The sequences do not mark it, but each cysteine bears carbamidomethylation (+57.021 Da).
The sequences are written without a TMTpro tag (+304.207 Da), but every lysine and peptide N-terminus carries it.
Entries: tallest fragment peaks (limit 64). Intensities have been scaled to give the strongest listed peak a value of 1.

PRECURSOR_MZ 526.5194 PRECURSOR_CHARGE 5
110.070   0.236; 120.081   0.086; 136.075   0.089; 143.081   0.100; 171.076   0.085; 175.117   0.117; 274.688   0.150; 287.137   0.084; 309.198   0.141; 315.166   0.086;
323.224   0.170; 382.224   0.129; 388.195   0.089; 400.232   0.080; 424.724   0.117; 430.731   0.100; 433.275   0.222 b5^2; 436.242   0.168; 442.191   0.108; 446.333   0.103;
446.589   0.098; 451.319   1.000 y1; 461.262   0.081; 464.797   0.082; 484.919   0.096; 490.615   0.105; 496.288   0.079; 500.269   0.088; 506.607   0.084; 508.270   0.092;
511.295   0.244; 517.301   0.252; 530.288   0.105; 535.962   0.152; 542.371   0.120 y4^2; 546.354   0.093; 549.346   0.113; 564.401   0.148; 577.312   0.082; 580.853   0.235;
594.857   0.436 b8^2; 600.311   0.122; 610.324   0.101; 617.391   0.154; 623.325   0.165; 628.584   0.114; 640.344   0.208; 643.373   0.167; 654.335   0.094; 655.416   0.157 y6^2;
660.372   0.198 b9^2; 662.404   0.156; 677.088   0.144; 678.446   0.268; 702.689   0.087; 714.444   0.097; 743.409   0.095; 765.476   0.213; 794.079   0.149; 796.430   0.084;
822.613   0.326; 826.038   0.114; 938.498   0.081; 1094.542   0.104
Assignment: LPRPPPPEMPESLKK
Match probability: 90%
PTMs: only the fixed ones
Chemical formula: C102[13C]21H205N23[15N]6O30S
Mass error: -1.8 ppm
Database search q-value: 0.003
Taxon: Homo sapiens
Stretches of unproven order: L1-P5, P6-E8, P10-E11, S12-K14

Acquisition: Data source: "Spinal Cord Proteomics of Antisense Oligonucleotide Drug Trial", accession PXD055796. The material is from Homo sapiens. Post-mortem spinal cord tissue from C9orf72 ALS patients treated with the antisense oligonucleotide BIIB078, untreated C9orf72 ALS cases and controls was profiled by global proteomics to assess target engagement and proteome changes. Samples were TMT-multiplexed in two batches, each fractionated offline by high-pH reversed-phase chromatography. Experimental condition: run type: fraction series; material: spinal cord tissue; extract: high-pH reversed-phase peptide fraction; fraction: 23. Protein digestion was performed with trypsin. Spectra were acquired by HCD fragmentation; the instrument was Orbitrap Astral.